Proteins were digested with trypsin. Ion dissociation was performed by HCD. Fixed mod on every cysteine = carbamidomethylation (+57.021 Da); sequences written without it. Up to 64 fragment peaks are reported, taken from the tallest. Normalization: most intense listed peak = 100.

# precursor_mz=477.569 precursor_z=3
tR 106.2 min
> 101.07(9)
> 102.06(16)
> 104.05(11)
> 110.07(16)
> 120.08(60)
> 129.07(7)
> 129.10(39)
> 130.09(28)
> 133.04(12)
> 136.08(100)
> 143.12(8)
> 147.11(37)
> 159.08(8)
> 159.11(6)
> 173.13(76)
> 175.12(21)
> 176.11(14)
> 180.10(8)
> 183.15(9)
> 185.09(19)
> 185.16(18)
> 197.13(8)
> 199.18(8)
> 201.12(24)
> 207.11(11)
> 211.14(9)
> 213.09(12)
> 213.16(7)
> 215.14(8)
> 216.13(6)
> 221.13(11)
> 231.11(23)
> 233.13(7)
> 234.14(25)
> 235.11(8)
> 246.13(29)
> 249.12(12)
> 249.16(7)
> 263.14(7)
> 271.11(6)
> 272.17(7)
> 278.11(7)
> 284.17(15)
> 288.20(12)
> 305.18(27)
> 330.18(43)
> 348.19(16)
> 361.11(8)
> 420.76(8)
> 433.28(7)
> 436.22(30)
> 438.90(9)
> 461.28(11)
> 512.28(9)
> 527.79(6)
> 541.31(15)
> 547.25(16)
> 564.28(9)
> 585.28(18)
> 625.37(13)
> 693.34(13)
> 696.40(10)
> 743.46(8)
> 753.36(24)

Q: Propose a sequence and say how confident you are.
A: FTVIYNEQMASK
Conf.: confident

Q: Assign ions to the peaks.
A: immonium Q (101.07); immonium E (102.06); immonium M (104.05); immonium F (120.08); y1-H2O (129.10); y1-NH3 (130.09); immonium Y (136.08); y1 (147.11); internal AS (159.08); internal TV-CO (173.13); internal VI-CO (185.16); internal TV (201.12); internal VI (213.16); y2-H2O (216.13); a2 (221.13); b2-H2O (231.11); y2 (234.14); b2 (249.12); internal YN (278.11); y3 (305.18); b3-H2O (330.18); b3 (348.19); a4 (433.28); y4 (436.22); b4 (461.28); y5-NH3 (547.25); y5 (564.28)

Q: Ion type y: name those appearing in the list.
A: y1, y2, y3, y4 and y5.

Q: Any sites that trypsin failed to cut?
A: None were missed.

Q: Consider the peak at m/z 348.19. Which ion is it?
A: Ion b3 is the peak at m/z 348.19: the first 3 residues (FTV), charge 1+.

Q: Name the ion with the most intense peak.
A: The identity of the m/z 136.08 peak is immonium Y: the immonium ion of tyrosine.